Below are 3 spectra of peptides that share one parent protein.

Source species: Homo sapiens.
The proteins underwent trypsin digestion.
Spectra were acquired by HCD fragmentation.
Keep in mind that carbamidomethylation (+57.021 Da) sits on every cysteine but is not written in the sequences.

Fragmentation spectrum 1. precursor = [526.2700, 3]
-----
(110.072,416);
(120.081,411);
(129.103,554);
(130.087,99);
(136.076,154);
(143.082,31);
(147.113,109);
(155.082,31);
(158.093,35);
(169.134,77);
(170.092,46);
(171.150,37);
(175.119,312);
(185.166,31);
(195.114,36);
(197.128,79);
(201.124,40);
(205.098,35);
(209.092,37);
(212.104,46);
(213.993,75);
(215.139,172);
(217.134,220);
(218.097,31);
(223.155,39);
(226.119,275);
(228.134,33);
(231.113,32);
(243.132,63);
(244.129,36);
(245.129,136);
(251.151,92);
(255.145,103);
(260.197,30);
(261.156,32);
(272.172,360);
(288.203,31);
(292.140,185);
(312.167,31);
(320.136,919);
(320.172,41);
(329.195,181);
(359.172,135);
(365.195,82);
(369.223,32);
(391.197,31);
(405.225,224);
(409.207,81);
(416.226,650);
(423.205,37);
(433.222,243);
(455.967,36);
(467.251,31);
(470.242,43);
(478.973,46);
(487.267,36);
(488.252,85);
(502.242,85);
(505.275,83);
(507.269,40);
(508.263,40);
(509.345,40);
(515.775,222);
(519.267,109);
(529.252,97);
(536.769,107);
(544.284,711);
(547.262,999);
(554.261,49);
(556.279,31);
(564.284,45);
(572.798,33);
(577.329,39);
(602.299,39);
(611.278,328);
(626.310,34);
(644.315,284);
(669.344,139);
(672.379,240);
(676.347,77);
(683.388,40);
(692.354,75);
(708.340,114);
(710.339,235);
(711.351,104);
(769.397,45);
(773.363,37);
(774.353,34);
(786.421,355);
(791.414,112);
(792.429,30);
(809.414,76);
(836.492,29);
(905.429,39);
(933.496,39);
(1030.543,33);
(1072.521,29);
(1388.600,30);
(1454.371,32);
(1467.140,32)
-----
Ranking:
1. (-17.03)-QAHLNPFNKQSGPR (0.99)
Labelled peaks: 175.119 y1, 272.172 y2, 329.195 y3, 416.226 y4, 544.284 y5, 672.379 y6, 786.421 y7, 933.496 y8, 467.251 y8²⁺, 1030.543 y9, 515.775 y9²⁺, 572.798 y10²⁺, 320.136 b3, 433.222 b4, 547.262 b5, 644.315 b6, 905.429 b8, 158.093 y1-NH3, 255.145 y2-NH3, 312.167 y3-NH3, 769.397 y7-NH3, 564.284 y10-NH3²⁺, 529.252 b5-H2O, 626.310 b6-H2O, 774.353 b7-NH3, 508.263 b9-H2O²⁺, 155.082 a2, 292.140 a3, 405.225 a4, 519.267 a5, 212.104 internal NP, 217.134 internal PF-CO, 223.155 internal HL-CO, 228.134 internal LN, 245.129 internal PF, 251.151 internal HL, 359.172 internal NPF, 365.195 internal HLN, 487.267 internal PFNK, 110.072 H immonium, 120.081 F immonium

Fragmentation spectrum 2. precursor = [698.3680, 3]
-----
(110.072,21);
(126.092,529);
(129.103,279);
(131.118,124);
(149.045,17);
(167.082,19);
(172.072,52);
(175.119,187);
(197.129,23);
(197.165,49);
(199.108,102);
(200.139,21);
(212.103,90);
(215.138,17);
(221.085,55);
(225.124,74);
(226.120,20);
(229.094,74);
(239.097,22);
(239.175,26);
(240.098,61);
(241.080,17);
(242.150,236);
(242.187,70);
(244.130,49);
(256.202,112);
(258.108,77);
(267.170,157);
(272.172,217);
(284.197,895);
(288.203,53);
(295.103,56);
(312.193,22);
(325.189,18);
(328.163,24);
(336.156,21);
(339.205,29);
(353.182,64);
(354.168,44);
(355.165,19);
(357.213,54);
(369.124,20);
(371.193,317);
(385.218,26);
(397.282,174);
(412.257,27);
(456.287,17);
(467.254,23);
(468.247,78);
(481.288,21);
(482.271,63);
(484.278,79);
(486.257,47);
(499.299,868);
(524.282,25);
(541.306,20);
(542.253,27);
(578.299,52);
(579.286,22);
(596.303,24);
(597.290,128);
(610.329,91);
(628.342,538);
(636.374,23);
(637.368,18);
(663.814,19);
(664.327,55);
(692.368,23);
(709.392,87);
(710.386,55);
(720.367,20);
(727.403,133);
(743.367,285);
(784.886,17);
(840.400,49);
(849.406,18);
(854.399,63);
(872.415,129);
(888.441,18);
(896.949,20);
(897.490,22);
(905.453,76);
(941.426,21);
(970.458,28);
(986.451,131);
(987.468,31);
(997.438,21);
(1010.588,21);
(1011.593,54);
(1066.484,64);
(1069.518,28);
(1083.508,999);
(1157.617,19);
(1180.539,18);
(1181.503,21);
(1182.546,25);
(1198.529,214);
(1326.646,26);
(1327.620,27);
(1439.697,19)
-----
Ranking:
1. (+42.01)-LKLQELKDPNEDEPNIR (0.98)
Labelled peaks: 175.119 y1, 288.203 y2, 499.299 y4, 628.342 y5, 743.367 y6, 872.415 y7, 986.451 y8, 1083.508 y9, 542.253 y9²⁺, 1198.529 y10, 663.814 y11²⁺, 1439.697 y12, 720.367 y12²⁺, 784.886 y13²⁺, 905.453 y15²⁺, 284.197 b2, 397.282 b3, 1010.588 b8, 385.218 y3-NH3, 481.288 y4-H2O, 482.271 y4-NH3, 610.329 y5-H2O, 854.399 y7-H2O, 1066.484 y9-NH3, 1181.503 y10-NH3, 840.400 y14-NH3²⁺, 896.949 y15-NH3²⁺, 267.170 b2-NH3, 636.374 b5-H2O, 256.202 a2, 692.368 precursor-H2O³⁺, 212.103 internal PN, 240.098 internal QE-H2O, 242.150 internal LQ, 242.187 internal KL, 244.130 internal KD, 258.108 internal QE, 325.189 internal PNI, 353.182 internal LQE-H2O, 357.213 internal LKD, 371.193 internal LQE, 484.278 internal LQEL, 486.257 internal ELKD

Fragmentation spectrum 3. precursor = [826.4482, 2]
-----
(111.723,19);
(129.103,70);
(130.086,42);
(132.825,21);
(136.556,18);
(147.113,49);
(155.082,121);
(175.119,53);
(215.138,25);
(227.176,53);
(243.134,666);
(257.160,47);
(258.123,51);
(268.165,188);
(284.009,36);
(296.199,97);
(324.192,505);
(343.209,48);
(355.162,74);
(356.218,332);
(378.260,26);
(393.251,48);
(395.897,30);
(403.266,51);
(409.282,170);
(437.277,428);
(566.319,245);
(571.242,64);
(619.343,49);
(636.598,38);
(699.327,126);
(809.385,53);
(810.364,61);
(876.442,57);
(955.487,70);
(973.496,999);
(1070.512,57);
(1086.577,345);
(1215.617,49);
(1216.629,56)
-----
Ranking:
1. (-17.03)-QVILELPEQSEKQK (0.99)
Labelled peaks: 147.113 y1, 403.266 y3, 619.343 y5, 876.442 y7, 973.496 y8, 1086.577 y9, 1215.617 y10, 324.192 b3, 437.277 b4, 566.319 b5, 129.103 y1-H2O, 130.086 y1-NH3, 257.160 y2-H2O, 955.487 y8-H2O, 296.199 a3, 409.282 a4, 215.138 internal LE-CO, 227.176 internal IL, 243.134 internal LE, 355.162 internal PEQ, 356.218 internal ILE, 699.327 internal PEQSEK, 1216.629 y10 isotope

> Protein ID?
Differentially expressed in FDCP 8 homolog (DEF8, Q6ZN54).

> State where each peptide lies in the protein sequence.
QAHLNPFNKQSGPR (73-86), QVILELPEQSEKQK (155-168), LKLQELKDPNEDEPNIR (179-195).

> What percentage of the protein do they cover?
Residue count: 45 covered of 512 total (9%).